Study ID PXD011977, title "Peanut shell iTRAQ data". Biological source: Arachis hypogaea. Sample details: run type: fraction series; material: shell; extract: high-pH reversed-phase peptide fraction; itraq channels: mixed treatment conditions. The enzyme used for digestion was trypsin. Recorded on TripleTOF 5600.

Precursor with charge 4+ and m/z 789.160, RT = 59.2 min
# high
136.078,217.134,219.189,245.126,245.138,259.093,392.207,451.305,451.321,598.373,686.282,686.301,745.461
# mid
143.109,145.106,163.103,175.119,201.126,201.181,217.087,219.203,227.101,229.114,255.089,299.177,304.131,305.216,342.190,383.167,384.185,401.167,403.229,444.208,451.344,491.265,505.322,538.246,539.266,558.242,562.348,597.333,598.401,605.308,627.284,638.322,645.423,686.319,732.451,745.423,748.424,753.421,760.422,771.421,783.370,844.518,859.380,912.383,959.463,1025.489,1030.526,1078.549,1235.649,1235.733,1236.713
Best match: VEAEEQPEISEAYSVSAVPFFVFFK[iTRAQ8plex] 0.90
Elemental formula: C142[13C]7H217N30[15N]O44 | Cleavages seen: 8 of 24 | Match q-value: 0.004
Explained peaks: 451.32 is y1 | 745.46 is y3 | 844.52 is y4 | 1235.73 is y7 | 558.24 is b5 | 686.30 is b6 | 912.38 is b8 | 1025.49 is b9 | 201.13 is a2 | 491.27 is internal-VPFF | 136.08 is immonium Y | 305.22 is intact tag